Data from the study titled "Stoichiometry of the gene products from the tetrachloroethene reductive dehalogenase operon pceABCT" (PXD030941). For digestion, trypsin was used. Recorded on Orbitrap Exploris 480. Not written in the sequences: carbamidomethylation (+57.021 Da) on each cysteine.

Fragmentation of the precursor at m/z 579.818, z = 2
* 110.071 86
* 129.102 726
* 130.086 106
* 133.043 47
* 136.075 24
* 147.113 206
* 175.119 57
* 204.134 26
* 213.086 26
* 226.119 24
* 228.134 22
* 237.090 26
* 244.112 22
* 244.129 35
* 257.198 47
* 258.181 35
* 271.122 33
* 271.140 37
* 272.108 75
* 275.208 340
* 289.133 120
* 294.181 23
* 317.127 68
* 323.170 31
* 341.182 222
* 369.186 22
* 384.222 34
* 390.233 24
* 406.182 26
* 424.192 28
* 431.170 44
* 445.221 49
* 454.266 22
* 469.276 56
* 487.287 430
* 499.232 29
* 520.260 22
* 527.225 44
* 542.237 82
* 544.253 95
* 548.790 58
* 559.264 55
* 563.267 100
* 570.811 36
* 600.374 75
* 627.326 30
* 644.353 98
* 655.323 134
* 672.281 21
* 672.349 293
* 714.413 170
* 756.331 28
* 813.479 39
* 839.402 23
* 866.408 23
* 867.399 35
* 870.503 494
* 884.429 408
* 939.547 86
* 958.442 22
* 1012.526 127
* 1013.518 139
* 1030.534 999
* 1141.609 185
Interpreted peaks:
mz,ion
129.102,y1-H2O
130.086,y1-NH3
133.043,immonium C(cam)
147.113,y1
213.086,int PD
228.134,int NL
244.129,int DK
257.198,y2-H2O
258.181,y2-NH3
271.122,b2-H2O
271.140,int GVN
272.108,b2-NH3
275.208,y2
289.133,b2
317.127,int CGV
341.182,int PDK
384.222,int GVNL
390.233,y3
431.170,int CGVN
445.221,b4
454.266,int LPDK
469.276,y4-H2O
487.287,y4
542.237,b5-NH3
559.264,b5
570.811,precursor-H2O++
600.374,y5
644.353,a6
655.323,b6-NH3
672.349,b6
714.413,y6
813.479,y7
866.408,b8-H2O
867.399,b8-NH3
870.503,y8
884.429,b8
1012.526,b9
1013.518,y9-NH3
1030.534,y9
Assignment: KCGVNLPDKK
Confidence in the match: secure
Molecular formula: C49H87N15O15S
Monoisotopic mass: 1157.6227 Da
Matched intensity: 84%
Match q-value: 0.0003
Observed mass: 1157.621 Da
Order not shown by the fragments: none